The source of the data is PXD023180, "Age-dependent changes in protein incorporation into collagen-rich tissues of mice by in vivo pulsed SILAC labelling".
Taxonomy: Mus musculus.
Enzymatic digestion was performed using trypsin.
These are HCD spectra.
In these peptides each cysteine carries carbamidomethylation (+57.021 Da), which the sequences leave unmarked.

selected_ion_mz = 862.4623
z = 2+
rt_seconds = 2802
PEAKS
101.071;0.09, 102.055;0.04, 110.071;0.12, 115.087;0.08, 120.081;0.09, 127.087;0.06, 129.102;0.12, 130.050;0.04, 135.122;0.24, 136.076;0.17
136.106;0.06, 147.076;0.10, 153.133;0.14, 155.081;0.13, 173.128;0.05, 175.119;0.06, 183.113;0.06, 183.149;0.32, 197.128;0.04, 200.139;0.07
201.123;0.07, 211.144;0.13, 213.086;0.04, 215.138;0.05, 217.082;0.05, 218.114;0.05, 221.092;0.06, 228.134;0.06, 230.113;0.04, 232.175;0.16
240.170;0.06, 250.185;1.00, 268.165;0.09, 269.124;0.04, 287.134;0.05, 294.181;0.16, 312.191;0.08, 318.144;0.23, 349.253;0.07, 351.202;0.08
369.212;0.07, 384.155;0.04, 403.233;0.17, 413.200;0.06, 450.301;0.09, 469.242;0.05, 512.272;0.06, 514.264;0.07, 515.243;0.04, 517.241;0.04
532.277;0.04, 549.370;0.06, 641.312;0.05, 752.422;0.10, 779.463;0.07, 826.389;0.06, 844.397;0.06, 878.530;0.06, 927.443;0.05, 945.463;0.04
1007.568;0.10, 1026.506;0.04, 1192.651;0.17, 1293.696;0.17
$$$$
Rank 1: YGPLTGQEVTEVTVPK[+6.0201]
Posterior probability: 0.99
Mods: a heavy SILAC label on K16
Formula: C71[13C]6H124N18O26
Monoisotopic mass: 1722.9135 Da
Bond coverage: 12 of 15
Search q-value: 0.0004
Protein match: Tenascin-N (Tnn, Q80Z71)
Neutral mass: 1722.910 Da
Stretches of unproven order: Y1-G2, G6-Q7, T10-E11
What each peak is:
ion	m/z
y1	153.133
y2	250.185
y3	349.253
y4	450.301
y5	549.370
y7	779.463
y8	878.530
y9	1007.568
y11	1192.651
y12	1293.696
y14^2+	752.422
b2	221.092
b3	318.144
b5	532.277
b9	945.463
y1-18	135.122
y1-17	136.106
y2-18	232.175
b5-18	514.264
internal-GP-28	127.087
internal-GP	155.081
internal-VT-28	173.128
internal-VT-18	183.113
internal-PL-28	183.149
internal-VP	197.128
internal-VT	201.123
internal-PL	211.144
internal-LT	215.138
internal-GPL	268.165
internal-TGQ-18	269.124
internal-TGQ	287.134
internal-PLT-18	294.181
internal-PLT	312.191
internal-GPLT	369.212
imm(Q)	101.071
imm(E)	102.055
imm(Y)	136.076